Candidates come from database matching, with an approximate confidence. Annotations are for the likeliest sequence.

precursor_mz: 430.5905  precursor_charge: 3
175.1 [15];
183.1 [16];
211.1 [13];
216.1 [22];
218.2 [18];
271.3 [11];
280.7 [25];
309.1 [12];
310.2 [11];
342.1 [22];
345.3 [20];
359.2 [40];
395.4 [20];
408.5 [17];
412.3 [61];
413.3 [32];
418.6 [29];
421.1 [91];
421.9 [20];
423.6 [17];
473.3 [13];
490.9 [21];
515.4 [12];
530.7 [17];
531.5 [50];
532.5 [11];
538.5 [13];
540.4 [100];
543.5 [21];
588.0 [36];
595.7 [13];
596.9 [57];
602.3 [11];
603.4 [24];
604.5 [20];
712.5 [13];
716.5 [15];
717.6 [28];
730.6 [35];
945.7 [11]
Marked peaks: 345.3 (y3+) | 515.4 (y5+) | 730.6 (y8+) | 490.9 (y10++) | 540.4 (y11++) | 596.9 (y12++) | 211.1 (b2+) | 280.7 (b5++) | 945.7 (b10+) | 473.3 (b10++) | 309.1 (y6++ or b6++)
Peptide call: PLVLHGGTGIPTK, high, 99%
Monoisotopic mass: 1288.7503 Da
Error: -0.5 ppm
Share of listed intensity explained: 31%
Cleavages seen: 6 of 12
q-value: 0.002
Protein: Fructose-bisphosphate aldolase (fba, P67477)
Position in protein: 205-217
Species: Staphylococcus aureus
Order not fixed by the main ion series: L4-H5, G6-T8, G9-I10, P11-K13

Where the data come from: The sample was obtained from Staphylococcus aureus subsp. aureus str. Newman. Sample conditions: strain: Newman; material: cells; medium: chemically defined medium without methionine; treatment: methionine addition after methionine deprivation; dose: 10 mM methionine. Protease used: trypsin. Fragments were measured at unit resolution, so match them within 0.5 m/z.